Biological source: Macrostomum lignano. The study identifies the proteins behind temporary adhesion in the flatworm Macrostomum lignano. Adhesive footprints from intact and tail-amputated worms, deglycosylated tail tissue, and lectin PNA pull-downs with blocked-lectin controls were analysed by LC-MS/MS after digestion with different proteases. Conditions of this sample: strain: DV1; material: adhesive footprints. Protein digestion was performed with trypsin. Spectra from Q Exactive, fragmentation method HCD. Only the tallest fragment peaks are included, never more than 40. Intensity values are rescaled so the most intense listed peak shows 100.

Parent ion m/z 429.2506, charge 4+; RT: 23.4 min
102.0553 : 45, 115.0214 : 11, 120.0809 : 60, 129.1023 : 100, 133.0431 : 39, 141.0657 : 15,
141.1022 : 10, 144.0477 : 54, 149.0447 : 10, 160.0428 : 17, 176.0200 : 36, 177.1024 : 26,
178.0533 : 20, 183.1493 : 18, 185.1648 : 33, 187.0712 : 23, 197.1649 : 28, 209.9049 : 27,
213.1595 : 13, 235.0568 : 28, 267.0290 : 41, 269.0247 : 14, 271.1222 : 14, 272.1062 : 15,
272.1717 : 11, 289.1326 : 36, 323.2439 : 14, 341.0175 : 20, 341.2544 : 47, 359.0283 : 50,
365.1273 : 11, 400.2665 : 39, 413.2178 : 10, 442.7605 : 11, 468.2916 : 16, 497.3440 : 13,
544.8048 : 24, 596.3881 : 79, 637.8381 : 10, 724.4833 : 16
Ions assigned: {"400.2665": "y3 +PRK", "596.3881": "y5 +PV", "724.4833": "y6 +K", "442.7605": "y7^2 +C(+57.02)", "544.8048": "y9^2 +GF", "637.8381": "y11^2 +GE", "341.2544": "b3 +KVL", "497.3440": "b5 +VG", "129.1023": "y1-H2O", "323.2439": "b3-H2O", "365.1273": "internal-GFC(+57.02)", "102.0553": "imm E", "120.0809": "imm F", "133.0431": "imm C(cam)"}
Possible sequences:
* KVLVGEGFC(+57.02)KPVPRK [99%]
Modified residues: carbamidomethylation on C9
Elemental formula: C78H132N22O19S
Calculated mass: 1712.9760 Da
Error: -1.6 ppm
Matched intensity: 46%
Order not fixed by the main ion series: K1-L3, G7-F8, P11-V12, P13-K15